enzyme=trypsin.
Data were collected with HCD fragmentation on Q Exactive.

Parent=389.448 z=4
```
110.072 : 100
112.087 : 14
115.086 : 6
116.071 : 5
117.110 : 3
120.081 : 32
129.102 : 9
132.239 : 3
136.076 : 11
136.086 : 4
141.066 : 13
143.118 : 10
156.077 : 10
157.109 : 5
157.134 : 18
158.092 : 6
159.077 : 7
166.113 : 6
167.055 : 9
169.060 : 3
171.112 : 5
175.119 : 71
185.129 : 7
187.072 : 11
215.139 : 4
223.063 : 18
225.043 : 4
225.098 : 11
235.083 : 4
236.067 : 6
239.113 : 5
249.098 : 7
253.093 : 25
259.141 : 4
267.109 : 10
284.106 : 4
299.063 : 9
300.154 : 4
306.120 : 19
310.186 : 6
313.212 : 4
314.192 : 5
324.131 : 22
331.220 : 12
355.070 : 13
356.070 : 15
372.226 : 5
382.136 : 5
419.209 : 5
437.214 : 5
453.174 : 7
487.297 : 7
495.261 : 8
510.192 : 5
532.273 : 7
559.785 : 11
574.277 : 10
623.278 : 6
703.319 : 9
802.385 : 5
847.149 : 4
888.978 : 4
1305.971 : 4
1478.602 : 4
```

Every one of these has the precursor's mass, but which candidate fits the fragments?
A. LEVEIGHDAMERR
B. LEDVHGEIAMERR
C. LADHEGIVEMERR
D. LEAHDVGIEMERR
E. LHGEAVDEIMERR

LADHEGIVEMERR, option C. b and y ions that find a matching peak: 3 for A, 3 for B, 10 for C, 4 for D and 5 for E.

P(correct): 99%
Peaks accounted for: {"imm(H)": 110.072, "imm(R-NH3)": 112.087, "internal GI-CO": 143.118, "y1-H2O": 157.109, "a2": 157.134, "y1-NH3": 158.092, "internal AD-CO": 159.077, "y2++": 166.113, "internal GI": 171.112, "y1": 175.119, "b2": 185.129, "internal AD": 187.072, "internal DH-CO": 225.098, "internal HE-CO": 239.113, "internal HE-H2O": 249.098, "internal DH": 253.093, "internal HE": 267.109, "b3": 300.154, "y2-H2O": 313.212, "y2-NH3": 314.192, "internal ADH": 324.131, "y2": 331.220, "internal DHE": 382.136, "y10+++": 419.209, "b4": 437.214, "internal ADHE": 453.174, "y8++": 495.261, "y9++": 559.785, "y4-NH3": 574.277, "b6": 623.278, "y5-NH3": 703.319, "y6-NH3": 802.385}